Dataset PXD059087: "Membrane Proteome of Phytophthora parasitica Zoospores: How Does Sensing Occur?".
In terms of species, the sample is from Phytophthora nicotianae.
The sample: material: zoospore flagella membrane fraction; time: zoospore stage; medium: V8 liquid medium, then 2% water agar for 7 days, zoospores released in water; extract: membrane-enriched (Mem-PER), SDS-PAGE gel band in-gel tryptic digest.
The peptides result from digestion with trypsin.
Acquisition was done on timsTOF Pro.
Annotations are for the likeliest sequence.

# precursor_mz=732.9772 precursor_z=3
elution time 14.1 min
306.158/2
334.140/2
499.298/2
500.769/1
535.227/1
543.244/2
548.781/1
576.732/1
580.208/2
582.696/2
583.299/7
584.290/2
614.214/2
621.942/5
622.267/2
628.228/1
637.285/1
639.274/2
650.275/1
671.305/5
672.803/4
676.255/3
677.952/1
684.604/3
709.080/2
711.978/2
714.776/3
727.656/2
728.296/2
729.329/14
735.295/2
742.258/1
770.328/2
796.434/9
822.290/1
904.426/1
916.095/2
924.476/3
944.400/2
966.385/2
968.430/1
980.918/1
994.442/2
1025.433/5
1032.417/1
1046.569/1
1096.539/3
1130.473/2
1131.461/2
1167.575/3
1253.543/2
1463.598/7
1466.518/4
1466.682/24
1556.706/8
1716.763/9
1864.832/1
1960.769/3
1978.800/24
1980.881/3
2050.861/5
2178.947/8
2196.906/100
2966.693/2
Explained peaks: y2 +MR (306.16) | y9 (1130.47) | y12²⁺ +NGR (729.33) | y13 +V (1556.71) | y14 +C(cam) (1716.76) | y16 +DM(ox) (1978.80) | y17²⁺ +A (1025.43) | b3 +FAD (334.14) | y16-H2O (1960.77) | y16-H2O²⁺ (980.92) | p (2196.91)
Top candidate: FADM(ox)C(cam)VNGRPEDQPEEMR
How sure: 0.90
Mods: oxidation on M4 and carbamidomethylation on C5
Elemental formula: C88H137N27O33S3
Calculated mass: 2195.9034 Da
Measured neutral mass: 2195.910 Da
Residues whose order the peaks leave open: N7-R9, P10-E16, M17-R18